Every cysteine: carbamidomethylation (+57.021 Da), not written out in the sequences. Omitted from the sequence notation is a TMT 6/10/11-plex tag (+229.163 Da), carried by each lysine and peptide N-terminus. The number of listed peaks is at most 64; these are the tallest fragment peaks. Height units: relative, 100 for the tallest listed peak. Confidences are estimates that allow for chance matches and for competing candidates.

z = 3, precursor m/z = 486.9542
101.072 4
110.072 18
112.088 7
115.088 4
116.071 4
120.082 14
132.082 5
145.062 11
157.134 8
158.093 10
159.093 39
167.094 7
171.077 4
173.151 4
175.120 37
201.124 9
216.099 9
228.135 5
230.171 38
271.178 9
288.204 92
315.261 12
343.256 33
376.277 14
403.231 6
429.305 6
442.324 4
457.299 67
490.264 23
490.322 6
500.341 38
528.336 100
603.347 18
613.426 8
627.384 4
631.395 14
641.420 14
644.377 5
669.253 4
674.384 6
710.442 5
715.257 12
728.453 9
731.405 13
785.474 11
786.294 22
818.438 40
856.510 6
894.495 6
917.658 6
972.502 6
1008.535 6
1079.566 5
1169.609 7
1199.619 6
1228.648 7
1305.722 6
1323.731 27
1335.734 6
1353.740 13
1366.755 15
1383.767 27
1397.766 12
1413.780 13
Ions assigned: {"y1 +R": 175.120, "y2 +L": 288.204, "y3 +D": 403.231, "y4 +S": 490.264, "y5 +I": 603.347, "y6 +A": 674.384, "y7 +G": 731.405, "y8 +S": 818.438, "b1 +L": 343.256, "b2 +N": 457.299, "b3 +A": 528.336, "b4 +I": 641.420, "b5 +S": 728.453, "b6 +G": 785.474, "b7 +A": 856.510, "y1-NH3": 158.093, "y2-NH3": 271.178, "b5-H2O": 710.442, "a1": 315.261, "a2": 429.305, "a3": 500.341, "a4": 613.426, "internal-SG": 145.062, "internal-IS": 201.124, "internal-SGA": 216.099, "immonium R-NH3": 112.088, "intact tag": 230.171}
Interpretation: LNAISGAISDLR - near certain
Modified residues: only the fixed ones
Monoisotopic mass: 1457.8405 Da
Precursor error: +0.2 ppm
Share of listed intensity explained: 63%
Backbone bonds with an ion: 11 of 11
Protein's organism: Cupriavidus necator
Neutral mass: 1457.841 Da

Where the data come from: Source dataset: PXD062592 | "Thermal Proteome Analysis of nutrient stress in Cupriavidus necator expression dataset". Sample organism: Cupriavidus necator H16. The proteins underwent trypsin digestion. The measurements were made on Q Exactive. Where isotope peaks gave a fragment's charge, it was converted to its singly charged m/z.